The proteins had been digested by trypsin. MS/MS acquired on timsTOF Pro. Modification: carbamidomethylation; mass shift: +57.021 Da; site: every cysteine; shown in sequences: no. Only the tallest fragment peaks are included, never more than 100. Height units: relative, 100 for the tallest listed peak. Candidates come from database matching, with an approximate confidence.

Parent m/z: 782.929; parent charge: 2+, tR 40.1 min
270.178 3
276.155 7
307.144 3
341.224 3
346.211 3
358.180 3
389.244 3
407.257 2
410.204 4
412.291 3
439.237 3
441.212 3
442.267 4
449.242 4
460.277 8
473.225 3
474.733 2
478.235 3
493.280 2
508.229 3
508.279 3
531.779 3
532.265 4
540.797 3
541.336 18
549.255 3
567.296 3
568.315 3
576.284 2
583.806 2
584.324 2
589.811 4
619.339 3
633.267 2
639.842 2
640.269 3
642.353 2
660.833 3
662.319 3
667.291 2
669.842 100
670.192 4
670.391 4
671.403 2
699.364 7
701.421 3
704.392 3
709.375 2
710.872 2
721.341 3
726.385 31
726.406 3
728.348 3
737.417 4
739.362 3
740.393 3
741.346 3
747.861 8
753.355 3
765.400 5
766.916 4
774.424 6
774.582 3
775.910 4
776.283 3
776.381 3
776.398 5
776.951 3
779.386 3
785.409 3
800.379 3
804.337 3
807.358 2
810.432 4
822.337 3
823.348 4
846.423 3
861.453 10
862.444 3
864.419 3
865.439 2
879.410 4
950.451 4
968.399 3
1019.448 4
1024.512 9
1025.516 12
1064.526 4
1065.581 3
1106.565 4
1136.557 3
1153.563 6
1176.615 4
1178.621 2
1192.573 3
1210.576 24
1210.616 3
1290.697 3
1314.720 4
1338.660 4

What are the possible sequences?
* ILKGEYCLQAIEK: almost certain, 99%

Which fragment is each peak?
y2 at 276.155; y3 at 389.244; b4 at 412.291; y4-H2O at 442.267; y4 at 460.277; b5 at 541.336; y11-H2O 2+ at 660.833; y11 2+ at 669.842; y6 at 701.421; b6 at 704.392; y12 2+ at 726.385; precursor-NH3 2+ at 774.424; b7-H2O at 846.423; y7 at 861.453; b7 at 864.419; y8 at 1024.512; y9 at 1153.563; b10 at 1176.615; y10-H2O at 1192.573; y10 at 1210.576; y11 at 1338.660

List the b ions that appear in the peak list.
b4, b5, b6, b7 and b10.